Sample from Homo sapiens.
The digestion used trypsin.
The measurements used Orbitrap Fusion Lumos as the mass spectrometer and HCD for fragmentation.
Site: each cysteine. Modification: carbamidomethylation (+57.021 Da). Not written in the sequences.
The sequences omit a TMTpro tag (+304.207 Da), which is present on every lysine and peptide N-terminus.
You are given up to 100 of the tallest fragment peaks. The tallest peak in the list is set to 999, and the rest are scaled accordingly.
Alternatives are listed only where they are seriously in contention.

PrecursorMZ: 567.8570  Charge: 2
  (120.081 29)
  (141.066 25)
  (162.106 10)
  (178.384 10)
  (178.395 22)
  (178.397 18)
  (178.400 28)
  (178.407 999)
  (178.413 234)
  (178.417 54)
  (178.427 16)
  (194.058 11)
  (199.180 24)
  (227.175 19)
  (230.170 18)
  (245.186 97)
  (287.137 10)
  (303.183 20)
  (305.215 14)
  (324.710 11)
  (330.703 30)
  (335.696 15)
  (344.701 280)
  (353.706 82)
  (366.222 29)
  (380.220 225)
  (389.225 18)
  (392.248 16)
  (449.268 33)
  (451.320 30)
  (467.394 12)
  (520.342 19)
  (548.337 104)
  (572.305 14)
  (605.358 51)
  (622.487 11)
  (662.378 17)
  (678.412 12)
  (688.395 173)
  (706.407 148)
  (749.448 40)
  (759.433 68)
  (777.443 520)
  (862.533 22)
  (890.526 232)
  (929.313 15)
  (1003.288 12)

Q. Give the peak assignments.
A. 227.175 y2-H2O, 245.186 y2, 305.215 cleaved tag, 392.248 b1, 449.268 b2, 520.342 a3, 548.337 b3, 605.358 b4, 678.412 a5, 688.395 b5-H2O, 706.407 b5, 749.448 a6, 759.433 b6-H2O, 777.443 b6, 862.533 a7, 890.526 b7

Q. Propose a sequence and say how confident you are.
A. SGVGTALLL
Match confidence: 0.99

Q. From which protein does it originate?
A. Transferrin receptor protein 1 (TFRC, P02786), residues 419 to 427.